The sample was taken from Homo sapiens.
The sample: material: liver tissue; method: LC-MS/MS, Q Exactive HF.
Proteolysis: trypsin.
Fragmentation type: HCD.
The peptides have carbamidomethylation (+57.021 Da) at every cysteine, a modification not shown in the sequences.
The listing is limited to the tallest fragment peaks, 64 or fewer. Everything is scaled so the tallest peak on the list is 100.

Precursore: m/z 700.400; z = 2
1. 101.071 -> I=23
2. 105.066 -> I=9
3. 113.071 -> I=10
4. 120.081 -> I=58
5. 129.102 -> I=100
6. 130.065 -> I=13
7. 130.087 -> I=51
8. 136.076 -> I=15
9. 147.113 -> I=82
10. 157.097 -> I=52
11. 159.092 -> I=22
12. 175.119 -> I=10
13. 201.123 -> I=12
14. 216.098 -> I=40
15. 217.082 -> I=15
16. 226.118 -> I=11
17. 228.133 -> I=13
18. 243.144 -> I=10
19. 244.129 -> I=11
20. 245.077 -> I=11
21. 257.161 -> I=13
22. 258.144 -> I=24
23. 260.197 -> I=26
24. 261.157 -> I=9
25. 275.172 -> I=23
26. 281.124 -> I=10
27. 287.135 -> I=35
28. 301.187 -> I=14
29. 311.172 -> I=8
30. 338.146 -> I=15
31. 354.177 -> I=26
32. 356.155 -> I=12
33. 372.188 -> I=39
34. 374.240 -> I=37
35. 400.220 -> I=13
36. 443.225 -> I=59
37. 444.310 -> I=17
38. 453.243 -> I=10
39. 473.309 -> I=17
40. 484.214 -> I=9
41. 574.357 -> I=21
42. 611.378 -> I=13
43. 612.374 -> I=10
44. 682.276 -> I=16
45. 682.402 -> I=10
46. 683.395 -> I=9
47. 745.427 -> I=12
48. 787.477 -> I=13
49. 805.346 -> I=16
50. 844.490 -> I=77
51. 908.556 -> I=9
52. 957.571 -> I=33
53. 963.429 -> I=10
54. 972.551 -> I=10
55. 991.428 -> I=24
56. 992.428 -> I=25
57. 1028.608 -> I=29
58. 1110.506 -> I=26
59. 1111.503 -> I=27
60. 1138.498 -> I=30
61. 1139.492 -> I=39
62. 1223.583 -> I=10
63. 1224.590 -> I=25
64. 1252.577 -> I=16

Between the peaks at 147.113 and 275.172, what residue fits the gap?
Gap 128.059: glutamine (Q), residue mass 128.059.

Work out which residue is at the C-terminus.
Lysine, written K.

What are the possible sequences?
(carb)-LSQALGNVTVVQK - firm, 99%

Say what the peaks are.
101.071 Imm-Q, 129.102 a1+, 130.087 y1-NH3+, 147.113 y1+, 157.097 b1+, 201.123 internal-VT, 216.098 internal-SQ, 226.118 b2-H2O+, 228.133 internal-VQ, 244.129 b2+, 257.161 y2-H2O+, 258.144 y2-NH3+, 275.172 y2+, 287.135 internal-SQA, 354.177 b3-H2O+, 372.188 b3+, 374.240 y3+, 400.220 internal-SQAL, 443.225 b4+, 473.309 y4+, 574.357 y5+, 844.490 y8+, 957.571 y9+, 1028.608 y10+